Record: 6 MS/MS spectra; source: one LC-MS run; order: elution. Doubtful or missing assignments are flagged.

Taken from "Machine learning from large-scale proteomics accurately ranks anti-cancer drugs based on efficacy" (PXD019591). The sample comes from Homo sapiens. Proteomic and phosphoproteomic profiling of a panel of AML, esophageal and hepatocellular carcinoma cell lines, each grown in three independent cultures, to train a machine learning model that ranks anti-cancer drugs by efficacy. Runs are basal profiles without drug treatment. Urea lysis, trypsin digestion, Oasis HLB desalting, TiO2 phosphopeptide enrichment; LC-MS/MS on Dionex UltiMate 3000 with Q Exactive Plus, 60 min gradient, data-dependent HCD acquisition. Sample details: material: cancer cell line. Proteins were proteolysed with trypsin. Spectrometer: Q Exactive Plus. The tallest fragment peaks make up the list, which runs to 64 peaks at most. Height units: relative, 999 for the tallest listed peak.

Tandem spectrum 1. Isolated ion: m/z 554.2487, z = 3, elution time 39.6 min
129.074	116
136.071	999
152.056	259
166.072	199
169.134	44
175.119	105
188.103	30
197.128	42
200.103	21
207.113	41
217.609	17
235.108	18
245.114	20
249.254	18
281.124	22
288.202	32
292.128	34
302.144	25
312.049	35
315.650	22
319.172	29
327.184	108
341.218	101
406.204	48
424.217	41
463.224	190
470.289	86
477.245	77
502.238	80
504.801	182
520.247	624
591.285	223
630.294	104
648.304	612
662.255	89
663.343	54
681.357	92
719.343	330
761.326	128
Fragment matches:
169.134 a2+
175.119 y1+
197.128 b2+
200.103 AGA internal
207.113 YA-CO internal
235.108 YA internal
292.128 YAG internal
302.144 y3-NH3+
315.650 y8-H2O++
319.172 y3+
406.204 y4+
424.217 b5-H3PO4+
463.224 y5+
502.238 y6-H2O+
520.247 y6+
591.285 y7+
630.294 y8-H2O+
648.304 y8+
662.255 b7-H2O+
681.357 b8-H3PO4+
719.343 y9+
761.326 b8-H2O+
Proposed peptides: {"PVS[Phospho]SAASVYAGAGGSGSR": "low", "PVSS[Phospho]AASVYAGAGGSGSR": "low", "PVSSAAS[Phospho]VYAGAGGSGSR": "very low"}
Localization is not certain.

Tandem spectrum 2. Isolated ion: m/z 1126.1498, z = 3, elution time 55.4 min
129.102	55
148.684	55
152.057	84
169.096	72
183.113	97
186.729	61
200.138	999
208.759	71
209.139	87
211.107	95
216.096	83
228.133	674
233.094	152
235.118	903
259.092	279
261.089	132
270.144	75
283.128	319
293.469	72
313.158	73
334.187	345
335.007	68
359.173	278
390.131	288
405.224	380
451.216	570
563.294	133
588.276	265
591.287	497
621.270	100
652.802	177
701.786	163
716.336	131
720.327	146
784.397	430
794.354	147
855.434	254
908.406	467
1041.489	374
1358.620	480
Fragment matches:
169.096 AP internal
200.138 a2+
211.107 b2-NH3+
216.096 QS internal
228.133 b2+
233.094 MT internal
235.118 PH internal
259.092 EE internal
261.089 EM internal
270.144 PAT internal
283.128 y2+
334.187 PHV internal
359.173 b3+
390.131 EME internal
405.224 APHV internal
451.216 y4+
588.276 b5+
652.802 b11-H3PO4++
701.786 b11++
716.336 b6+
784.397 y7+
855.434 y8+
1041.489 y10+
1358.620 y13+
Proposed peptides: {"NIMTQQKDS[Phospho]FEMEEVQSTEGEAPHVPATY": "fairly high"}
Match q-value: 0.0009; Termini: one end was not made by the enzyme

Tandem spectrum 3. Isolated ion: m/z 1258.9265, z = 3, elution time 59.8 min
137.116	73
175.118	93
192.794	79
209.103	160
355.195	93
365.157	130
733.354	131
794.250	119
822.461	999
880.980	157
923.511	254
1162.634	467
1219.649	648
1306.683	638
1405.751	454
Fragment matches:
175.118 y1+
209.103 b2+
355.195 PTGV internal
365.157 b4-H3PO4+
733.354 b8-H3PO4+
822.461 y7+
923.511 y8+
1162.634 y11+
1219.649 y12+
1306.683 y13+
1405.751 y14+
Proposed peptides: {"AHSS[Phospho]PASLQLGAVS[Phospho]PGTLT[Phospho]PTGVVSGPAATPTAQHLR": "very low", "AHSS[Phospho]PASLQLGAVS[Phospho]PGT[Phospho]LTPTGVVSGPAATPTAQHLR": "very low", "AHSS[Phospho]PASLQLGAVS[Phospho]PGTLTPT[Phospho]GVVSGPAATPTAQHLR": "very low", "AHS[Phospho]SPASLQLGAVS[Phospho]PGTLT[Phospho]PTGVVSGPAATPTAQHLR": "very low"}
Localization is not certain.

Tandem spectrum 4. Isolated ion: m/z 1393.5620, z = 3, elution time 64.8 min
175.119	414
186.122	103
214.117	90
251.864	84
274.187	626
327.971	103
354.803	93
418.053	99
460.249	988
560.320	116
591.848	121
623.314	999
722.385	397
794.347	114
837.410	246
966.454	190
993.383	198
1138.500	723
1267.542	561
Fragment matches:
175.119 y1+
186.122 VN-CO internal
214.117 VN internal
274.187 y2+
460.249 y4+
623.314 y5+
722.385 y6+
837.410 y7+
966.454 y8+
1138.500 y10+
1267.542 y11+
Proposed peptides: {"EIQNM[Oxidation]DDNIDETYGVNVQFES[Phospho]DEEEGDEDVYGEVR with an M+1 precursor": "medium", "EIQNM[Oxidation]DDNIDETY[Phospho]GVNVQFESDEEEGDEDVYGEVR with an M+1 precursor": "very low", "EIQNM[Oxidation]DDNIDET[Phospho]YGVNVQFESDEEEGDEDVYGEVR with an M+1 precursor": "very low"}
Localization is not certain.

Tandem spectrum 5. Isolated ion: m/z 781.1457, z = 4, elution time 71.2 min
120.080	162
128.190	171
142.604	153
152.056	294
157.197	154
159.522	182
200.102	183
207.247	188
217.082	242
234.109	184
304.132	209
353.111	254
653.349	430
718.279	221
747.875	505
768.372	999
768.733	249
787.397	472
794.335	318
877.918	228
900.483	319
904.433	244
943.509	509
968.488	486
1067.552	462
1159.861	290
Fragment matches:
217.082 DT internal
304.132 b3+
653.349 y6+
747.875 y14++
768.372 y7+
787.397 b8+
900.483 b9+
904.433 y17++
968.488 y9+
1067.552 y10+
Proposed peptides: {"M[Oxidation]GVEAVIALLEATPDTPAC[Carbamidomethyl]VVSLN[Deamidated]GNHAVR": "fairly high"}
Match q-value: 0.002

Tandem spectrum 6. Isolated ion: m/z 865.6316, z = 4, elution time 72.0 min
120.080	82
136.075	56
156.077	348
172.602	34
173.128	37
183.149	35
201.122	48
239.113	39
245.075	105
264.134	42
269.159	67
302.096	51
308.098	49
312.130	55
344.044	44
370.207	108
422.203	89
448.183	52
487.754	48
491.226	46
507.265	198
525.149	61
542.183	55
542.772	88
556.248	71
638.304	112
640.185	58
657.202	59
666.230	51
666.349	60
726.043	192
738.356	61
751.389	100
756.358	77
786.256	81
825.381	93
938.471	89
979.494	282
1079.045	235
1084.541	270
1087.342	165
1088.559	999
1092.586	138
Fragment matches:
136.075 immonium Y
156.077 y1+
173.128 TV-CO internal
201.122 TV internal
239.113 HT internal
245.075 DE internal
269.159 y2+
302.096 DEG internal
312.130 b4-H3PO4+
370.207 y3+
507.265 y4+
542.183 b6-H3PO4+
556.248 PASYH internal
638.304 y5+
657.202 b7-H3PO4+
726.043 y19+++
751.389 y6+
786.256 b8-H3PO4+
979.494 y8+
1087.342 b11-H3PO4+
1088.559 y19++
1092.586 y9+
Proposed peptides: {"GGQS[Phospho]DDDEDEGVPASYHTVSLQLLDLMHTLH": "fairly high"}
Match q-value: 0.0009; Termini: one end was not made by the enzyme